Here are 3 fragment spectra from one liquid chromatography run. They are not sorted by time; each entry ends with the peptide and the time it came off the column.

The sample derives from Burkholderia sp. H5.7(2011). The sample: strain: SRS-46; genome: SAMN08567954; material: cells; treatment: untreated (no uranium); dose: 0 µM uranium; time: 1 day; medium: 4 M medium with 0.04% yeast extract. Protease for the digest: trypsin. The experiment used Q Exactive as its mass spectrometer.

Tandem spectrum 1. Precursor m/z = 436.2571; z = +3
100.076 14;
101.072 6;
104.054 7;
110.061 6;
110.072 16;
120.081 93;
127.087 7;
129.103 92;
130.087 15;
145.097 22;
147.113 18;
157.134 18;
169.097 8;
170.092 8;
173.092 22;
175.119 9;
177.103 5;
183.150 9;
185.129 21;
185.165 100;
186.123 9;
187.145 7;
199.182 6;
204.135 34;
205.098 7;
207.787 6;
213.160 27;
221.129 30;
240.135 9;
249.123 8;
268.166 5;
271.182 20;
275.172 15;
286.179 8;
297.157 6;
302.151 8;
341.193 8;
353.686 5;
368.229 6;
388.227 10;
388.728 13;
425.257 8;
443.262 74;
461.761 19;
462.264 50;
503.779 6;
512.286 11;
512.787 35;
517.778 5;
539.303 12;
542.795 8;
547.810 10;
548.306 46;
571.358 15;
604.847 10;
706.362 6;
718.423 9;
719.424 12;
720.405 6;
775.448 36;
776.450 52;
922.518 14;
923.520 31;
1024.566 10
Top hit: VLATFGFKPAAGK
Estimated confidence: 0.99
Matched peaks:
ion	m/z
imm. F	120.081
y1-18	129.103
y1-17	130.087
internal AT-28	145.097
y1	147.113
internal LA-28	157.134
internal PA	169.097
internal AT	173.092
internal FG-28	177.103
internal LA	185.129
a2	185.165
y2-18	186.123
y2	204.135
internal FG	205.098
b2	213.160
internal TF-28	221.129
internal PAA	240.135
internal TF	249.123
y3	275.172
y6^2	286.179
internal PAAG	297.157
internal KPAA	368.229
y8^2	388.227
y5	443.262
y9^2	461.761
y10^2	512.286
y11^2	547.810
y6	571.358
y7	718.423
y8	775.448
y9	922.518
Eluted at 33.6 min

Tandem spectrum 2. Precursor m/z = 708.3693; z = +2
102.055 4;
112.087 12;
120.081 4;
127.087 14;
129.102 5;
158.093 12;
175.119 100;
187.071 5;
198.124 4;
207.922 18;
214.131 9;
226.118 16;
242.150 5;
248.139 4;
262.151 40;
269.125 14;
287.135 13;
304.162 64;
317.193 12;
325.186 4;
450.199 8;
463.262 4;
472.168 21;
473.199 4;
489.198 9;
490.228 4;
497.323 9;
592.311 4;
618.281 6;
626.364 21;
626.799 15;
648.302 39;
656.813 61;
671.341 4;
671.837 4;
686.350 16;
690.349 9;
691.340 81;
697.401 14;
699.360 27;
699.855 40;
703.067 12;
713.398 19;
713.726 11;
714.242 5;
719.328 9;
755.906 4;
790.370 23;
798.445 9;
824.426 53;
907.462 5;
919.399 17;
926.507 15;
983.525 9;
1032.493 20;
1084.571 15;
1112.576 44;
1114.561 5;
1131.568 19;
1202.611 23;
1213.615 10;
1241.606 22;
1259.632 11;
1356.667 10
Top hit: [Carbamidomethyl]-RAVIEATQGEER
Estimated confidence: 0.85
Not ruled out: something unlisted - 0.15
Matched peaks:
ion	m/z
imm. E	102.055
imm. R-17	112.087
y1-17	158.093
y1	175.119
internal GE	187.071
b1	214.131
y2-17	287.135
y2	304.162
y4-17	473.199
y4	490.228
b4	497.323
y5	618.281
b5	626.364
b6	697.401
precursor-18^2	699.360
precursor-17^2	699.855
y6	719.328
y7	790.370
b7	798.445
y8	919.399
b8	926.507
b9	983.525
y9	1032.493
a10	1084.571
b10	1112.576
y10	1131.568
y11	1202.611
a11	1213.615
b11	1241.606
Eluted at 21.5 min

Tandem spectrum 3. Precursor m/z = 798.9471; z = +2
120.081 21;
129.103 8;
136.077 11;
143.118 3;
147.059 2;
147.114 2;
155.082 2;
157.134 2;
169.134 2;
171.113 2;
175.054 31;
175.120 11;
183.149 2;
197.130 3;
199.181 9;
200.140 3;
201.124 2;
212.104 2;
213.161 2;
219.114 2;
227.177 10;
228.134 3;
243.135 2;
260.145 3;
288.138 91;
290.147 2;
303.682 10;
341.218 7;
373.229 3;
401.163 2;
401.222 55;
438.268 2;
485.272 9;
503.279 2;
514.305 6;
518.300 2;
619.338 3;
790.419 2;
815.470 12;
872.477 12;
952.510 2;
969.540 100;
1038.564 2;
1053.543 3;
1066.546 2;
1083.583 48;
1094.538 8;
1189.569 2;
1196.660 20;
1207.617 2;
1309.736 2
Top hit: [Carbamyl]-MLLLNPGPVTLTER
Estimated confidence: 0.90
Matched peaks:
ion	m/z
a1	147.059
internal PG	155.082
internal PV-28	169.134
b1	175.054
y1	175.120
internal PV	197.130
internal LL-28	199.181
internal LN-28	200.140
internal VT	201.124
internal NP	212.104
internal LL	227.177
internal LN	228.134
a2	260.145
b2	288.138
internal LLN	341.218
a3	373.229
b3	401.222
internal LLNP	438.268
y9^2	485.272
b4	514.305
y4	518.300
y5	619.338
precursor-17^2	790.419
y7	815.470
y8	872.477
y9-17	952.510
y9	969.540
y10-17	1066.546
y10	1083.583
y11	1196.660
y12	1309.736
Eluted at 55.9 min